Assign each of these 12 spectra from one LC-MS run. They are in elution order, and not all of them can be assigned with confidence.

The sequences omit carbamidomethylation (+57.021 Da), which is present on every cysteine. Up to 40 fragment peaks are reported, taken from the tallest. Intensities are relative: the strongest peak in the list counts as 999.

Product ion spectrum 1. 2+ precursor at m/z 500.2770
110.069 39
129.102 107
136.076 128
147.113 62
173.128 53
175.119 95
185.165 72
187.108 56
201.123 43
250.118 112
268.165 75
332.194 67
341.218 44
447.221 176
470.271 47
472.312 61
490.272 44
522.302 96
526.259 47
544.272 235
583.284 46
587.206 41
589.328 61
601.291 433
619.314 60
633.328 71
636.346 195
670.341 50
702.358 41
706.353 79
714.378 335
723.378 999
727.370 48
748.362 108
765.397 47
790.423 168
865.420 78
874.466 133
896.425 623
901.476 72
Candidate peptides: none found

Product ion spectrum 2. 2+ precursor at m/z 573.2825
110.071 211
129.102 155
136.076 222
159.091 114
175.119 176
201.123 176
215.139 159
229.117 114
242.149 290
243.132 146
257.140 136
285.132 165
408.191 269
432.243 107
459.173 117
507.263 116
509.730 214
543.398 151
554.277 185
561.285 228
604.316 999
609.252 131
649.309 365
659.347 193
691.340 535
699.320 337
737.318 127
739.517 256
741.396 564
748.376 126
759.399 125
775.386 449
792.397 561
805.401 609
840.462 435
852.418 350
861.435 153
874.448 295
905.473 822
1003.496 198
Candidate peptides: no peptide assigned

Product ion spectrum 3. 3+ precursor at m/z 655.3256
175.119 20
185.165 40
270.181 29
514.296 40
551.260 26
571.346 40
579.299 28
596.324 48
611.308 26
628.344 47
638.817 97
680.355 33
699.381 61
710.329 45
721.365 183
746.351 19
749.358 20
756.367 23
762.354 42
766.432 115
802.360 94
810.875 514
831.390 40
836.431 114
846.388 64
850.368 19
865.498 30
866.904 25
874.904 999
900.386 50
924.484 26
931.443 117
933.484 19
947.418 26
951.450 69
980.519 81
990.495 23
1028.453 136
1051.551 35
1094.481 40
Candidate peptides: none found

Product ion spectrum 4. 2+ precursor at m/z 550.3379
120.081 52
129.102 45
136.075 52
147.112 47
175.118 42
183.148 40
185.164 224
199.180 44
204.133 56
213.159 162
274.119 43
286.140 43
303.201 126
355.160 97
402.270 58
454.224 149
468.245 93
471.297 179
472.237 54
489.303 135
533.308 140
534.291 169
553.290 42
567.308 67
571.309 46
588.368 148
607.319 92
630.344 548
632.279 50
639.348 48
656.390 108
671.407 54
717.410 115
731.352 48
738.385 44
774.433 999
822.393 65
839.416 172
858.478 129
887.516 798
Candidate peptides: unidentified

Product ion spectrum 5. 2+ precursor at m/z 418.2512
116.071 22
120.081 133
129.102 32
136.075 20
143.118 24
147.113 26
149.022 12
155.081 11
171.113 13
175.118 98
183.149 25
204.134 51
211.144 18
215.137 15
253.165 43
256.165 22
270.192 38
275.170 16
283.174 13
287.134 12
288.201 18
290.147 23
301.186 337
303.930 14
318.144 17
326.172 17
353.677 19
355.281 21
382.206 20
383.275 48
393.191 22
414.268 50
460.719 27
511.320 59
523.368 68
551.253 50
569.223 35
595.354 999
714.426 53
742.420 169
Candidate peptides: no reliable match
Part of the spectrum fits: LRLPDFPLPGK/3 at m/z 418.25, with y1 147.113, y2 204.134, b2 270.192, y3 301.186, b3 383.275, y4 414.268, y5 511.320, b5 595.354, b6 742.420

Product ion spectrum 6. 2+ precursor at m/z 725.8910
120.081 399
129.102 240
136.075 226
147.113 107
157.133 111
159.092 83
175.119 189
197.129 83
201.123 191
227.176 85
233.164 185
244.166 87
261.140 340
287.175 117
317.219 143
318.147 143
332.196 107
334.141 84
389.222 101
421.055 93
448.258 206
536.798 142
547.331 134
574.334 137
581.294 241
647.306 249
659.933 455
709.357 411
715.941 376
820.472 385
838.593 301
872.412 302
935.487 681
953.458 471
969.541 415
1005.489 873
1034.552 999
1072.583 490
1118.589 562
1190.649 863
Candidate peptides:
#1 IM[Oxidation]GVVDFVLSAQR | 0.95
Monoisotopic mass: 1449.7650 Da
Fragment assignments:
120.081 399 Imm-F
129.102 240 unknown
136.075 226 unknown
147.113 107 unknown
157.133 111 unknown
159.092 83 unknown
175.119 189 y1
197.129 83 b2-CH4SO
201.123 191 unknown
227.176 85 unknown
233.164 185 unknown
244.166 87 unknown
261.140 340 unknown
287.175 117 unknown
317.219 143 unknown
318.147 143 b3
332.196 107 unknown
334.141 84 unknown
389.222 101 unknown
421.055 93 unknown
448.258 206 unknown
536.798 142 unknown
547.331 134 unknown
574.334 137 y5
581.294 241 unknown
647.306 249 unknown
659.933 455 unknown
709.357 411 unknown
715.941 376 unknown
820.472 385 y7
838.593 301 unknown
872.412 302 unknown
935.487 681 y8
953.458 471 unknown
969.541 415 unknown
1005.489 873 unknown
1034.552 999 y9
1072.583 490 unknown
1118.589 562 unknown
1190.649 863 y11

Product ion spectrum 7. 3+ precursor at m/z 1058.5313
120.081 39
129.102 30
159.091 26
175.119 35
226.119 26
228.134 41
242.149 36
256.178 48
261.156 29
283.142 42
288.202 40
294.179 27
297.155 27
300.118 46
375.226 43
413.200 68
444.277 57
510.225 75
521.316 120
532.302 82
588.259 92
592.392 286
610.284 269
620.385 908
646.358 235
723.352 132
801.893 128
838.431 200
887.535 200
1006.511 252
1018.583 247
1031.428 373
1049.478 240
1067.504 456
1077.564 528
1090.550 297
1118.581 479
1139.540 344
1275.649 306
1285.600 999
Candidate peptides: no reliable match

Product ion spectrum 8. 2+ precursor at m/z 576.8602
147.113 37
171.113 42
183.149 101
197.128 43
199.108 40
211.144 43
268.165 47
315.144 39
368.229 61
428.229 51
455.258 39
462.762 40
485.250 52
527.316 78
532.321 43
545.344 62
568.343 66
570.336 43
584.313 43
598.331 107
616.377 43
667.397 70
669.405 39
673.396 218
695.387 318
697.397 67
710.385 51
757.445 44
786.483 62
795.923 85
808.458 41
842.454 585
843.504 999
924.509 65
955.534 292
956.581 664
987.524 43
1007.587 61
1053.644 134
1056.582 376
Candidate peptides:
#1 VAPLVADALKR | 0.30
Fragment assignments:
147.113 37 unknown
171.113 42 b2
183.149 101 unknown
197.128 43 unknown
199.108 40 unknown
211.144 43 unknown
268.165 47 b3
315.144 39 unknown
368.229 61 unknown
428.229 51 unknown
455.258 39 unknown
462.762 40 unknown
485.250 52 unknown
527.316 78 y10++
532.321 43 unknown
545.344 62 unknown
568.343 66 precursor-NH3++
570.336 43 unknown
584.313 43 unknown
598.331 107 unknown
616.377 43 unknown
667.397 70 unknown
669.405 39 unknown
673.396 218 y6
695.387 318 unknown
697.397 67 unknown
710.385 51 unknown
757.445 44 unknown
786.483 62 unknown
795.923 85 unknown
808.458 41 unknown
842.454 585 unknown
843.504 999 unknown
924.509 65 unknown
955.534 292 unknown
956.581 664 unknown
987.524 43 unknown
1007.587 61 unknown
1053.644 134 y10
1056.582 376 unknown

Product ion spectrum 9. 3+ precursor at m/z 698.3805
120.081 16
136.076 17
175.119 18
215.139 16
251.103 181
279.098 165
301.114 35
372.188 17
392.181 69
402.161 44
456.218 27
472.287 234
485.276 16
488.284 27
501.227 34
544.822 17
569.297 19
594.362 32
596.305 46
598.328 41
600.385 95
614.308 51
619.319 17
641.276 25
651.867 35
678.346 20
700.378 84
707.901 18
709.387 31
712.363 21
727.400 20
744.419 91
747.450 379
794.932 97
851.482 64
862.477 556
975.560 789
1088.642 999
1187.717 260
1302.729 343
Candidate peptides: none found

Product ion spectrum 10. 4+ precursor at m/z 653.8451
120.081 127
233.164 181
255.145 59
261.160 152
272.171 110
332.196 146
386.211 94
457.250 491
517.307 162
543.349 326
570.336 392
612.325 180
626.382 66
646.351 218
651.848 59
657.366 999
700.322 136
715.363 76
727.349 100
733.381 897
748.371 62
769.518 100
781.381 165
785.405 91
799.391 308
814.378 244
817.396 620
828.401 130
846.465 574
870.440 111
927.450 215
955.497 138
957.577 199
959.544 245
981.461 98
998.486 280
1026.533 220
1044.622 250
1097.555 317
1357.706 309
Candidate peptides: no reliable match

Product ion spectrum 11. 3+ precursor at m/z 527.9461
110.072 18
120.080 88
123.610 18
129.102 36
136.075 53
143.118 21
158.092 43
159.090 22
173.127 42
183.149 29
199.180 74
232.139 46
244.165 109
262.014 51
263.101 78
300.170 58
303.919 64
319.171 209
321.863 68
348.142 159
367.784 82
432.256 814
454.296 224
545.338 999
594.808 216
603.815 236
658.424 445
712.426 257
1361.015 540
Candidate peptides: unassigned

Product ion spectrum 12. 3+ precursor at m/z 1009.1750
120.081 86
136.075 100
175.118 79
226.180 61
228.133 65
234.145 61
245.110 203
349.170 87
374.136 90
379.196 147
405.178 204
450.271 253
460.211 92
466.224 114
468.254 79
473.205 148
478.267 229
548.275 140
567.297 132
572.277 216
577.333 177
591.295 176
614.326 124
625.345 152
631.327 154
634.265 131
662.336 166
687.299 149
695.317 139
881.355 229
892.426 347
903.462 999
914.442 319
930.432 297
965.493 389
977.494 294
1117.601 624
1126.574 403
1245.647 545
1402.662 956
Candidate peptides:
#1 DVPEM[Oxidation]VVQFTVYEQVQTILQALEDSK | 0.90
Monoisotopic mass: 3024.5002 Da
Fragment assignments:
120.081 86 Imm-F
136.075 100 Imm-Y
175.118 79 unknown
226.180 61 unknown
228.133 65 unknown
234.145 61 y2
245.110 203 unknown
349.170 87 y3
374.136 90 internal PEM[Oxidation]
379.196 147 unknown
405.178 204 unknown
450.271 253 unknown
460.211 92 y4-H2O
466.224 114 unknown
468.254 79 unknown
473.205 148 internal VPEM[Oxidation]
478.267 229 unknown
548.275 140 unknown
567.297 132 unknown
572.277 216 unknown
577.333 177 unknown
591.295 176 y5
614.326 124 y11-H2O++
625.345 152 unknown
631.327 154 unknown
634.265 131 unknown
662.336 166 y6
687.299 149 b6
695.317 139 unknown
881.355 229 unknown
892.426 347 unknown
903.462 999 y8
914.442 319 b8
930.432 297 unknown
965.493 389 unknown
977.494 294 unknown
1117.601 624 y10
1126.574 403 unknown
1245.647 545 y11
1402.662 956 unknown

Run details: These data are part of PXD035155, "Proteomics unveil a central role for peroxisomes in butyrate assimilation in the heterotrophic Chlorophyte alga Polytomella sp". The material is from Polytomella sp. SAG 198.80. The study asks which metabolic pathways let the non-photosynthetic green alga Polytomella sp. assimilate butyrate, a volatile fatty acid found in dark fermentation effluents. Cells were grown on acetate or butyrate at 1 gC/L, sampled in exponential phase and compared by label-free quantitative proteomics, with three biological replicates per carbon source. Experimental condition: strain: SAG 198.80; material: cells; medium: HBP medium with butyrate (1 gC/L); time: exponential growth phase. Digestion protease: trypsin. Measured on Q Exactive HF.